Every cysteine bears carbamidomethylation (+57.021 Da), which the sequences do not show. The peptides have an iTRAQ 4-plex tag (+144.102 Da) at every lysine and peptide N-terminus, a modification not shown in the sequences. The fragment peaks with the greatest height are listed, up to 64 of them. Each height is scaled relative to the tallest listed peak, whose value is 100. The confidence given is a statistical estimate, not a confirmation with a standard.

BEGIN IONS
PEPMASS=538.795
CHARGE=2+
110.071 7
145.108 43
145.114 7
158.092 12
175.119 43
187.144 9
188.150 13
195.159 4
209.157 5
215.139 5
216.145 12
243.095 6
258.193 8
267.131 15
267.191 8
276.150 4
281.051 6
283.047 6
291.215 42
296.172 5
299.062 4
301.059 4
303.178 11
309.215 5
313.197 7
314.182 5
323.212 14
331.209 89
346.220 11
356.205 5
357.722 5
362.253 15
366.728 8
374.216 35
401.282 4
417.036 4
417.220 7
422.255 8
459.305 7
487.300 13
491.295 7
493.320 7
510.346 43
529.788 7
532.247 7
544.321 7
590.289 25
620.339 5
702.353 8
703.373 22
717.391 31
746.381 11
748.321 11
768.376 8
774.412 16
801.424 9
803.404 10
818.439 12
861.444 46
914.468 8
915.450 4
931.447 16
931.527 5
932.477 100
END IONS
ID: ASALGSDGVR (high, 99%)
Modifications: only the fixed ones
Theoretical neutral mass: 1075.5744 Da
Share of listed intensity explained: 48%
Protein's organism: Mus musculus
Residues the ladder does not order: S6-D7
Peaks accounted for:
145.108 intact tag
158.092 y(1)-NH3
175.119 y(1)
188.150 a(1)
216.145 b(1)
303.178 b(2)
313.197 y(3)-H2O
314.182 y(3)-NH3
331.209 y(3)
346.220 a(3)
356.205 b(3)-H2O
374.216 b(3)
459.305 a(4)
487.300 b(4)
529.788 prec-H2O++
544.321 b(5)
590.289 y(6)
703.373 y(7)
746.381 b(7)
774.412 y(8)
803.404 b(8)
861.444 y(9)

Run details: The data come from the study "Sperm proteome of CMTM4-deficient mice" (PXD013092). The sample was sourced from Mus musculus. Protein digestion was performed with trypsin. MS/MS acquired on Q Exactive.